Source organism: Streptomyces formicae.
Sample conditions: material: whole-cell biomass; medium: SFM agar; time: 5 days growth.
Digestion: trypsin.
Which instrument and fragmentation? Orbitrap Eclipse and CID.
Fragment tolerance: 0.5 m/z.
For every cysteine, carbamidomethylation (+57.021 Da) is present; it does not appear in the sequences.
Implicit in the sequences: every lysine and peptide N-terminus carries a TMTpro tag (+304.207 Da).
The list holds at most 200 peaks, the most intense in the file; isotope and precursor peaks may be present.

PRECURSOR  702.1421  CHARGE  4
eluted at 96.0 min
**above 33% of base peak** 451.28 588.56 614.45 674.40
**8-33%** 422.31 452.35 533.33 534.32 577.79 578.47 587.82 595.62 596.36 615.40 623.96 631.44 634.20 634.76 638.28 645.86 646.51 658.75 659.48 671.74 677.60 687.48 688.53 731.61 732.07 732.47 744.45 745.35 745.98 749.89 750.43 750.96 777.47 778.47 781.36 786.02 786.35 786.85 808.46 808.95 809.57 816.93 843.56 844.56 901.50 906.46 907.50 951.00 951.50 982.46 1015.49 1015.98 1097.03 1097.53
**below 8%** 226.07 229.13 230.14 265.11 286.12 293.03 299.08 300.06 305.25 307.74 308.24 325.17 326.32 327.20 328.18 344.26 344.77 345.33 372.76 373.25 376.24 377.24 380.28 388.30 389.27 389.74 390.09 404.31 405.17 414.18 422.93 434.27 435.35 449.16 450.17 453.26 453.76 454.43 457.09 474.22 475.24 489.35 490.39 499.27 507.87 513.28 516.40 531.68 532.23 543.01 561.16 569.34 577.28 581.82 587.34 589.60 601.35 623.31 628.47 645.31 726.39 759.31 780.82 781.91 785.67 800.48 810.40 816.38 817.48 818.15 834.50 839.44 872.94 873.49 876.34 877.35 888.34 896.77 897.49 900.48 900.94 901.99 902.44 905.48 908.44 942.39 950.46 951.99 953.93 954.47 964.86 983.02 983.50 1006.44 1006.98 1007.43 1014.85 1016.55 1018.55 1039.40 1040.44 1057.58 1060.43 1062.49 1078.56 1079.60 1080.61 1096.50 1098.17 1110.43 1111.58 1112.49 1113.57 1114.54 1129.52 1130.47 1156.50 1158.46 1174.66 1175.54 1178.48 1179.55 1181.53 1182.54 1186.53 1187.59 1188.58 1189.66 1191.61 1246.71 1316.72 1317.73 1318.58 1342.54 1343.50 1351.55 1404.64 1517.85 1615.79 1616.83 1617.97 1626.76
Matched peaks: 404.31 b1 | 422.31 b6(2+) | 434.27 y1-NH3 | 451.28 y1 | 452.35 y1 isotope | 475.24 b2 | 588.56 b3 | 589.60 b3 isotope | 614.45 y2 | 615.40 y2 isotope | 658.75 b11(2+) | 687.48 b4 | 744.45 b5 | 777.47 y3 | 781.36 y11(2+) | 808.95 b14(2+) | 816.93 y12(2+) | 843.56 b6 | 901.50 b16(2+) | 906.46 y4 | 907.50 y4 isotope | 951.00 b17(2+) | 982.46 y15(2+)
Candidate: VAIVGVGNCAASLVQGVEYYK (confidence 99%)
Precursor error: +0.0 ppm | Bonds covered: 15 of 20 | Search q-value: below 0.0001